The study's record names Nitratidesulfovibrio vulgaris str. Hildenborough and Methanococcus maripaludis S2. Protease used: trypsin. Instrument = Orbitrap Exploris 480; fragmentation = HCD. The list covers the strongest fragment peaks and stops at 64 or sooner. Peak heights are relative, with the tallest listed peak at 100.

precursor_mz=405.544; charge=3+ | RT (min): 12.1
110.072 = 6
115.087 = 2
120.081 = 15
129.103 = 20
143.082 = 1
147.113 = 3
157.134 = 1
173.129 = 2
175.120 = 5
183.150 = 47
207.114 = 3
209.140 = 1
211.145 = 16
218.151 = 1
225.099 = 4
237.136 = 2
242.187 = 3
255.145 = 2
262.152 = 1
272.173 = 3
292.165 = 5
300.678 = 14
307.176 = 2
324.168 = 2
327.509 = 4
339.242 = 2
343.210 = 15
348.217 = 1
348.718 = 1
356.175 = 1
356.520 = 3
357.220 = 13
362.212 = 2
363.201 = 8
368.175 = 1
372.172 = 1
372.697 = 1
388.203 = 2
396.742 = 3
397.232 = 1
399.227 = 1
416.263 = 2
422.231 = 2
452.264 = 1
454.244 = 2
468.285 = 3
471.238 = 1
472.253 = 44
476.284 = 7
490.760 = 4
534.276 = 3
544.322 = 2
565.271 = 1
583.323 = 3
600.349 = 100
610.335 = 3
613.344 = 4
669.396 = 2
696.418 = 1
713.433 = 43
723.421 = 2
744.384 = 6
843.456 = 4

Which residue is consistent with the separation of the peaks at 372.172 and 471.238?
The difference is 99.066, which corresponds to valine (V), residue mass 99.068.

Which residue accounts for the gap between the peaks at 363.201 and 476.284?
The residue mass of leucine or isoleucine (L/I) is 113.084, which matches the gap of 113.083.

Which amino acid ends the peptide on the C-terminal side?
It is arginine (R).

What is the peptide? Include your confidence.
FSHVMHLTSR (99%)

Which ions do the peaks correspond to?
immonium H: 110.072
immonium F: 120.081
y1: 175.120
a2: 207.114
y2: 262.152
y5 2+: 307.176
y8 3+: 327.509
y9 3+: 356.520
y3: 363.201
b3: 372.172
y6 2+: 372.697
y7 2+: 422.231
b4: 471.238
y4: 476.284
y8 2+: 490.760
y9 2+: 534.276
y5: 613.344
y6: 744.384
y7: 843.456